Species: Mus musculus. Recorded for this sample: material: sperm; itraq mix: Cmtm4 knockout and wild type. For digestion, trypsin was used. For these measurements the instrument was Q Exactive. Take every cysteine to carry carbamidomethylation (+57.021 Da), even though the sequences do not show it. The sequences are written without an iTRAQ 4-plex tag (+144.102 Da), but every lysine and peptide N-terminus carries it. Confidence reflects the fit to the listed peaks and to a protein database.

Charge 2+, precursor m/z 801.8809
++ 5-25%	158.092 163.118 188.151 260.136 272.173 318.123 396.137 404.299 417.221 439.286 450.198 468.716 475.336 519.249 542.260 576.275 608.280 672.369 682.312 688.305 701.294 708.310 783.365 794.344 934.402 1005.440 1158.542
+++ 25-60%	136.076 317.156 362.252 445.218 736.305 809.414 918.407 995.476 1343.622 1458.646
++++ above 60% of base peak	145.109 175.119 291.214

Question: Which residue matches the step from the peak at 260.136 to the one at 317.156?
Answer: The difference is 57.020, which corresponds to glycine (G), residue mass 57.021.

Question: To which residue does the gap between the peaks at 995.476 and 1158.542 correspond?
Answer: The residue matching the gap of 163.066 is tyrosine (Y), residue mass 163.063.

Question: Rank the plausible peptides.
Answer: N(+0.98)GQYGEASALYER
Conf.: 0.99

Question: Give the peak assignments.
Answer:
- 175.12: y1
- 145.11: intact tag
- 445.22: b3
- 995.48: y9
- 1343.62: y12
- 136.08: imm Y
- 809.41: y7
- 317.16: b2
- 260.14: b1
- 450.20: y3-NH3
- 417.22: a3
- 1158.54: y10
- 794.34: b6
- 608.28: b4
- 1005.44: b9-H2O
- 158.09: y1-NH3
- 934.40: b8-H2O